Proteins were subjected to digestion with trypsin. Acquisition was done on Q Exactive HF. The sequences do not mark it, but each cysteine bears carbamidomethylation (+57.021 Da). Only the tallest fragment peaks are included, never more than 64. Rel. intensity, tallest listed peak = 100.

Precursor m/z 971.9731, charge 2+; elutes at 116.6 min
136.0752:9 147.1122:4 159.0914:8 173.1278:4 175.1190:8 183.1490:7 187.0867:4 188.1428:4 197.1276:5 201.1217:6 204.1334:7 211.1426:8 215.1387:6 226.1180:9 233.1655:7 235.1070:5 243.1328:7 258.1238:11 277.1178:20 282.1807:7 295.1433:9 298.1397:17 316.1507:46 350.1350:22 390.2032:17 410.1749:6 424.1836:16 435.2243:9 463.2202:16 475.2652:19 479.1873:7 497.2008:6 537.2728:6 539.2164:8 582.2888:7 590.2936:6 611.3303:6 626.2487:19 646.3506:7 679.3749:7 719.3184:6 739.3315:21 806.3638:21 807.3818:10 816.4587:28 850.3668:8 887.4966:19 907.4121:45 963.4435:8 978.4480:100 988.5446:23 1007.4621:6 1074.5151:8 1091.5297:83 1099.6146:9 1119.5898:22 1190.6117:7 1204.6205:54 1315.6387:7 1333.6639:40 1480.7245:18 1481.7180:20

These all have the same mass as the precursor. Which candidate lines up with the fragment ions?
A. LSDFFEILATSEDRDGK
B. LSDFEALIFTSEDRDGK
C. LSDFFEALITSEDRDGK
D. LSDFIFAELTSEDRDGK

Answer: A
Tally of matched b and y ions: 16 for A, 11 for B, 14 for C and 11 for D.

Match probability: 99%
Peak labels: y(1) 147.1122 | a(2) 173.1278 | b(2) 201.1217 | y(2) 204.1334 | EI-CO internal 215.1387 | EI internal 243.1328 | FE internal 277.1178 | FF internal 295.1433 | b(3)-H2O 298.1397 | b(3) 316.1507 | SDF internal 350.1350 | FEI internal 390.2032 | FFE internal 424.1836 | a(4) 435.2243 | b(4) 463.2202 | y(4) 475.2652 | SDFF internal 497.2008 | y(10)-H2O 2+ 537.2728 | DFFE internal 539.2164 | y(5) 590.2936 | y(6) 719.3184 | b(6) 739.3315 | y(7) 806.3638 | y(8) 907.4121 | p-NH3 2+ 963.4435 | y(9) 978.4480 | y(10)-NH3 1074.5151 | y(10) 1091.5297 | b(10)-H2O 1119.5898 | y(11) 1204.6205 | y(12)-H2O 1315.6387 | y(12) 1333.6639 | y(13) 1480.7245 | y(13) M+1 1481.7180